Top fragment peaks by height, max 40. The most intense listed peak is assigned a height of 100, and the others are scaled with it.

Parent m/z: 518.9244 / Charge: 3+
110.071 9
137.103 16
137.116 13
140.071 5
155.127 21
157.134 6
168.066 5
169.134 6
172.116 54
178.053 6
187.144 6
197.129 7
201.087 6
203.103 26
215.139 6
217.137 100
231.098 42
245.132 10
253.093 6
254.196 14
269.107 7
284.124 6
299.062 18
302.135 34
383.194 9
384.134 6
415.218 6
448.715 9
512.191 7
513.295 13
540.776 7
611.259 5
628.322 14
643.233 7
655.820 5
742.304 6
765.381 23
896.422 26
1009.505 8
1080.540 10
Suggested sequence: MLTEAIMHDC(cam)VVK(+8) (prob. 0.99)
Modified residues: carbamidomethylation on C10 and a heavy SILAC label on K13; Elemental formula: C59[13C]6H111N15[15N]2O20S3; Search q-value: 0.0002; Precursor neutral mass: 1553.751 Da; Residues the ladder does not order: M1-L2, T3-E4, C10-V11
Ion assignments: 155.127 [y1], 254.196 [y2], 513.295 [y4], 628.322 [y5], 765.381 [y6], 383.194 [y6^2], 896.422 [y7], 448.715 [y7^2], 1009.505 [y8], 1080.540 [y9], 540.776 [y9^2], 655.820 [y11^2], 245.132 [b2], 137.116 [y1-18], 217.137 [a2], 187.144 [int LT-28], 197.129 [int LT-18], 201.087 [int EA], 203.103 [int TE-28], 215.139 [int LT], 231.098 [int TE], 253.093 [int HD], 269.107 [int MH], 284.124 [int TEA-18], 302.135 [int TEA], 384.134 [int MHD], 415.218 [int LTEA], 512.191 [int HDC(cam)V], 110.071 [imm H]

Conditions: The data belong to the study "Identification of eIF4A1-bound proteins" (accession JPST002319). The material is from Homo sapiens. The peptides result from digestion with trypsin. The data come from Q Exactive.